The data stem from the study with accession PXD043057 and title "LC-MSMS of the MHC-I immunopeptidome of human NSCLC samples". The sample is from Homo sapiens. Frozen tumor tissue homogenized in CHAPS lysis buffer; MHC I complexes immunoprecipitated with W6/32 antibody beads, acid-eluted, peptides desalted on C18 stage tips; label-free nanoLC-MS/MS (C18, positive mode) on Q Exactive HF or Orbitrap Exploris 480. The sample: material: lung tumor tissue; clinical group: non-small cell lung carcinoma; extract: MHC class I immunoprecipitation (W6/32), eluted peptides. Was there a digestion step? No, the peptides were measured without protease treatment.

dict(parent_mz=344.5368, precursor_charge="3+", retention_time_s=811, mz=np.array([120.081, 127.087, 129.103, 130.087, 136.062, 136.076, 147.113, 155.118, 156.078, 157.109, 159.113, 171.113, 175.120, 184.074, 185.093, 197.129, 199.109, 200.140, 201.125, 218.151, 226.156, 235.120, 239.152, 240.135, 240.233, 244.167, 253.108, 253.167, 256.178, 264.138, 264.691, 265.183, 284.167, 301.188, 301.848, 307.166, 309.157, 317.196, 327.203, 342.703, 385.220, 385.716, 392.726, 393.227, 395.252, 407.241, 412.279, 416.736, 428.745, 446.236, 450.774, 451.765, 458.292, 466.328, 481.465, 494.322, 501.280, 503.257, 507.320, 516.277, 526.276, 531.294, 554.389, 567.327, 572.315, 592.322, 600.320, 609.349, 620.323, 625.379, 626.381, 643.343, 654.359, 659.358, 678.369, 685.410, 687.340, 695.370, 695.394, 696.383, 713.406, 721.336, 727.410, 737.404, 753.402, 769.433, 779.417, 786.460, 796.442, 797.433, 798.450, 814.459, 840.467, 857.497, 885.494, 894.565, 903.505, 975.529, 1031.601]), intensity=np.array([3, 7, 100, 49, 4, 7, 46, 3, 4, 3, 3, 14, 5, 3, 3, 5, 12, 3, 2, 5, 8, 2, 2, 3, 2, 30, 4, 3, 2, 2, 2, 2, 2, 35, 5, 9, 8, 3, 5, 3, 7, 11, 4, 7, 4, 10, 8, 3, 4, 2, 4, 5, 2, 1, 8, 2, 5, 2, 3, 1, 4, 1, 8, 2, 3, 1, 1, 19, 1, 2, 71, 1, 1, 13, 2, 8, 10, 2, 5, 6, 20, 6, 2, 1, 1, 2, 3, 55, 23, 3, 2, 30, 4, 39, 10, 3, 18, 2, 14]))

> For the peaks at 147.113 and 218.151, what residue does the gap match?
A difference of 71.038 is observed; it matches alanine (A), residue mass 71.037.

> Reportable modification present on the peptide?
Modifications to report: none.

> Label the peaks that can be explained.
147.11 [y(1) +K], 218.15 [y(2) +A], 620.32 [y(6)], 256.18 [b(2) +RV], 412.28 [b(3) +R], 626.38 [b(5) +VD], 713.41 [b(6) +S], 814.46 [b(7) +T], 885.49 [b(8) +A], 129.10 [y(1)-H2O], 130.09 [y(1)-NH3], 200.14 [y(2)-H2O], 201.13 [y(2)-NH3], 301.19 [y(3)-H2O], 857.50 [y(8)-H2O], 239.15 [b(2)-NH3], 395.25 [b(3)-NH3], 494.32 [b(4)-NH3], 609.35 [b(5)-NH3], 695.39 [b(6)-H2O], 696.38 [b(6)-NH3], 796.44 [b(7)-H2O], 797.43 [b(7)-NH3], 685.41 [a(6)], 786.46 [a(7)], 1031.60 [precursor]

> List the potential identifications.
RVRVDSTAK
Confidence in the match: almost certain, 99%

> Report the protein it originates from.
T-complex protein 1 subunit beta (CCT2, P78371), residues 255 to 263.

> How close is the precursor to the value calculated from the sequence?
Taking 344.5367 as the calculated m/z, the error equals +0.2 ppm.

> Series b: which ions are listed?
b2, b3, b5, b6, b7 and b8.